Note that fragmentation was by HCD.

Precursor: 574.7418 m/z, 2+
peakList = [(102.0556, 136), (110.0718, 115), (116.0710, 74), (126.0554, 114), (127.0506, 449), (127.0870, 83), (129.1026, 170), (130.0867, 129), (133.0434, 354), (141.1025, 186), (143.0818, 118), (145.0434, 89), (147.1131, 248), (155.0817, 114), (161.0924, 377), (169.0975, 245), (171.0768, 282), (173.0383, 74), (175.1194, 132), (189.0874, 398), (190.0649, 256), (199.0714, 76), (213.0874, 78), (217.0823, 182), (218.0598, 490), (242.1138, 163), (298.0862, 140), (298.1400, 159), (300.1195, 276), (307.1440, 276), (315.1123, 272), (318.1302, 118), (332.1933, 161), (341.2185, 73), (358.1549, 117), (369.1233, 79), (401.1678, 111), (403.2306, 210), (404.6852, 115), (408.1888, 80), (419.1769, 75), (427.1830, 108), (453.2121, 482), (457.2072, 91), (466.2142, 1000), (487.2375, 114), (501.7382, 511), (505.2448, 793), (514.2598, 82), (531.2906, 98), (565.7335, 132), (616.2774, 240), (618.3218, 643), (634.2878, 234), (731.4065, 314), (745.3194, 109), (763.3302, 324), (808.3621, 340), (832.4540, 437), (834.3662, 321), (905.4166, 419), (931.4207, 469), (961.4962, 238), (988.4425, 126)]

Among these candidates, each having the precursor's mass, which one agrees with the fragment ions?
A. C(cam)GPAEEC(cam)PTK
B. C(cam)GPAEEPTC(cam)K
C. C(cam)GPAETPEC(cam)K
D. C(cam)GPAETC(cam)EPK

Answer: B

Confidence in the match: secure
Peak labels:
- y(8)^2, 466.2142
- y(4), 505.2448
- b(2), 218.0598
- y(8), 931.4207
- a(1), 133.0434
- y(6), 763.3302
- y(7), 834.3662
- y(2), 307.1440
- b(3), 315.1123
- a(2), 190.0649
- y(1), 147.1131
- int(PA), 169.0975
- y(5)-H2O, 616.2774
- y(5), 634.2878
- int(PA-CO), 141.1025
- y(1)-H2O, 129.1026
- int(PAE), 298.1400
- imm. E, 102.0556
- parent-H2O^2, 565.7335
- y(1)-NH3, 130.0867
- y(9), 988.4425
- int(GP), 155.0817
- y(4)-H2O, 487.2375
- y(6)-H2O, 745.3194
- int(PAEE), 427.1830
- y(8)-H2O^2, 457.2072
- int(GP-CO), 127.0870
- y(3), 408.1888